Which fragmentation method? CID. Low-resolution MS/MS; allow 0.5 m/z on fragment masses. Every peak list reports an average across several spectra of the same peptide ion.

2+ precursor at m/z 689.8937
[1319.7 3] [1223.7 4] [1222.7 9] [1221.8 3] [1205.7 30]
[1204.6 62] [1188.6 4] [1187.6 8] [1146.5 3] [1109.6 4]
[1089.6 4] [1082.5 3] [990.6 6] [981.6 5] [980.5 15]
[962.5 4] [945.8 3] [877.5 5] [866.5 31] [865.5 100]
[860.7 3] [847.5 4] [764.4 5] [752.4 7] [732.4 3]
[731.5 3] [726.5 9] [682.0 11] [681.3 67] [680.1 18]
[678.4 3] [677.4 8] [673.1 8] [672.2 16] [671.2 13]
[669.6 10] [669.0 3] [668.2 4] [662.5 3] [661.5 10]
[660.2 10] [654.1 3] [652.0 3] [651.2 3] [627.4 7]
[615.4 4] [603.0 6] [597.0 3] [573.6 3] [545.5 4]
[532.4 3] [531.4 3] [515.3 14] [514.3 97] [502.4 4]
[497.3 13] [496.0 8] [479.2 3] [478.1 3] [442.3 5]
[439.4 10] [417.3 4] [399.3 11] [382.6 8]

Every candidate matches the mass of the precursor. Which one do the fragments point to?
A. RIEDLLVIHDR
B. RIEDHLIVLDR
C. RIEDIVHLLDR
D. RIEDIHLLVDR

D.

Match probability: 99%
Fragment ions: y7 865.5 | b4 514.3 | precursor-18^2 681.3 | b10 1204.6 | y7 isotope 866.5 | y8 980.5 | b4 isotope 515.3 | b4-17 497.3 | b3 399.3 | b7^2 439.4 | y10 1222.7 | b8^2 496.0 | b10-17 1187.6 | y6 752.4 | b5 627.4 | b8 990.6 | b6 764.4 | b7 877.5 | y8 isotope 981.6 | y9 1109.6 | y5 615.4 | y10 isotope 1223.7 | b9 1089.6 | y7-18 847.5 | b10-17 isotope 1188.6 | y4 502.4